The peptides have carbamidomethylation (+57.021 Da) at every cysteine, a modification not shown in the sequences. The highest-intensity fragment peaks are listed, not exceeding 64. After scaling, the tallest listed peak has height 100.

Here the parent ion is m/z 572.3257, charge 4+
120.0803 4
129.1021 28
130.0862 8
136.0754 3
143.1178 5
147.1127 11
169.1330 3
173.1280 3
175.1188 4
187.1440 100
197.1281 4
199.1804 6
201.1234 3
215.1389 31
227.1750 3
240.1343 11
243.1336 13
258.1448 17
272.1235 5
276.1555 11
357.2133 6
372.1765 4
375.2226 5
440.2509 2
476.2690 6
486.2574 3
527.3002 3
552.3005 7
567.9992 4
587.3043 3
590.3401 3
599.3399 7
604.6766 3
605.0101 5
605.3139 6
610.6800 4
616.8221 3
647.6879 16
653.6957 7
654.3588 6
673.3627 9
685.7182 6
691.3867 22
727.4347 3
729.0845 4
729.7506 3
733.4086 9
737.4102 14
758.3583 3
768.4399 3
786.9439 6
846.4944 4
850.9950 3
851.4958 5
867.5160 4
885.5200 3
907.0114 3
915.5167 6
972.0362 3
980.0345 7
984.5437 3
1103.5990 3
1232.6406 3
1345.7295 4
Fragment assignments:
- 129.1021: y1-H2O
- 130.0862: y1-NH3
- 147.1127: y1
- 173.1280: int(TV-CO)
- 187.1440: a2
- 197.1281: b2-H2O
- 199.1804: int(LL-CO)
- 201.1234: int(TV)
- 215.1389: b2
- 227.1750: int(LL)
- 243.1336: int(LE)
- 258.1448: y2-H2O
- 276.1555: y2
- 357.2133: y3-H2O
- 372.1765: int(LEE)
- 375.2226: y3
- 476.2690: y4
- 486.2574: int(EEKV)
- 552.3005: y9^2
- 587.3043: y5-H2O
- 605.3139: y5
- 610.6800: y15^3
- 616.8221: y10^2
- 653.6957: y16^3
- 673.3627: y11^2
- 691.3867: y17^3
- 729.0845: y18^3
- 733.4086: y6
- 737.4102: y12^2
- 768.4399: b13-H2O^2
- 786.9439: y13^2
- 846.4944: y7
- 850.9950: y14^2
- 851.4958: y14^2 13C
- 907.0114: y15-NH3^2
- 915.5167: y15^2
- 980.0345: y16^2
- 1103.5990: y9
- 1232.6406: y10
- 1345.7295: y11
Top hit: TLLEEKVKLEEQLKETVEK
Estimated confidence: near certain, 99%
Elemental formula: C101H176N24O35
Calculated mass: 2285.2730 Da
Error: +0.3 ppm
Matched intensity: 78%
Backbone bonds with an ion: 17 of 18
Source protein: GrpE protein homolog 1, mitochondrial (GRPEL1, Q9HAV7)
Residues: 59-77
Order not fixed by the main ion series: E11-Q12

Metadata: Sample source (organism): Homo sapiens. Conditions of this sample: clinical group: histologically normal; time: fetal; material: ovary; extract: basic reversed-phase peptide fractionation; method: basic reversed-phase fractionation, LTQ Orbitrap Elite; fraction: 09. The digesting enzyme was trypsin. Fragmentation | HCD.